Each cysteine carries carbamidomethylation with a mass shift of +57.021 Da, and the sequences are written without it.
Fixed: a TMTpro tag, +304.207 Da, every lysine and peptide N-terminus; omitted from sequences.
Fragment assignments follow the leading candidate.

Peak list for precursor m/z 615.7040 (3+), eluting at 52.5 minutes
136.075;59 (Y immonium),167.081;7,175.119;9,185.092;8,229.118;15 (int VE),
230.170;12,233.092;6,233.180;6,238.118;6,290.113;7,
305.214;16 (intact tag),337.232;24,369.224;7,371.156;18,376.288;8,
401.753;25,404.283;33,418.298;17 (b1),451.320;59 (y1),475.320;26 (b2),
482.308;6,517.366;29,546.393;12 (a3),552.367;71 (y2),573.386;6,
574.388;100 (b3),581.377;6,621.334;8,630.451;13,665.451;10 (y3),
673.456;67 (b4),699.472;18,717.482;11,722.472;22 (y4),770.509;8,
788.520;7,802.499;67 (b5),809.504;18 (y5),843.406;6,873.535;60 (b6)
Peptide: LGVVEAYSGLTK (confidence 99%)
Formula: C72[13C]14H143N15[15N]4O24 | Calculated monoisotopic mass: 1844.0904 Da | Precursor error: -0.1 ppm | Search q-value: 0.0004 | Protein: ATP-dependent RNA helicase A (DHX9, Q08211) | Taxon: Homo sapiens | Measured neutral mass: 1844.090 Da | Cleavage: one end was not made by the enzyme | Order taken from the database: none

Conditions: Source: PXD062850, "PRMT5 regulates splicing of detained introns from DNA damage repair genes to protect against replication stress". Biological source: Homo sapiens. Recorded for this sample: material: Merkel cell carcinoma cells. The protease used was trypsin. Instrument and fragmentation method: Orbitrap Eclipse, HCD.